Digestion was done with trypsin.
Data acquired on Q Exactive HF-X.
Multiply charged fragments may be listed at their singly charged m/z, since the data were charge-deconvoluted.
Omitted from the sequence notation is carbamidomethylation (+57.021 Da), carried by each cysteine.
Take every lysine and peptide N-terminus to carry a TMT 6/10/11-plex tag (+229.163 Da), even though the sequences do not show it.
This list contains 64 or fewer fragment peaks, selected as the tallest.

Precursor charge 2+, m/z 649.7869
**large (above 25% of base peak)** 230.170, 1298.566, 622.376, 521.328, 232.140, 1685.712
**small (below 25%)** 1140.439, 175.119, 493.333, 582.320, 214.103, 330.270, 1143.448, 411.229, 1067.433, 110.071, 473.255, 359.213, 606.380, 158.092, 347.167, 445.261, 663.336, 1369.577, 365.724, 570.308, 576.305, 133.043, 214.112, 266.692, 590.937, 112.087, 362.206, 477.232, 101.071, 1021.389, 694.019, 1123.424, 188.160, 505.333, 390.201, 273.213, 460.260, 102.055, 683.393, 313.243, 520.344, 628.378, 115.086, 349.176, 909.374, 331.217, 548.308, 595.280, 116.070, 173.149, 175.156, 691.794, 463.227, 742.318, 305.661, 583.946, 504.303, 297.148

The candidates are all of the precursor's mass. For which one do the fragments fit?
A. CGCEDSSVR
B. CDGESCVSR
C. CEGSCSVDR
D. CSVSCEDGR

Option D: CSVSCEDGR. The b and y ion matches total 3 for A, 3 for B, 3 for C and 9 for D.

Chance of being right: 99%
Labelled peaks:
  230.170 intact tag
  1298.566 precursor
  232.140 y(2)
  175.119 y(1)
  1067.433 b(7)
  158.092 y(1)-NH3
  347.167 y(3)
  663.336 b(4)
  576.305 b(3)
  133.043 immonium C(cam)
  112.087 immonium R-NH3
  362.206 a(1)
  477.232 b(2)
  390.201 b(1)
  102.055 immonium E
  909.374 y(8)
  548.308 a(3)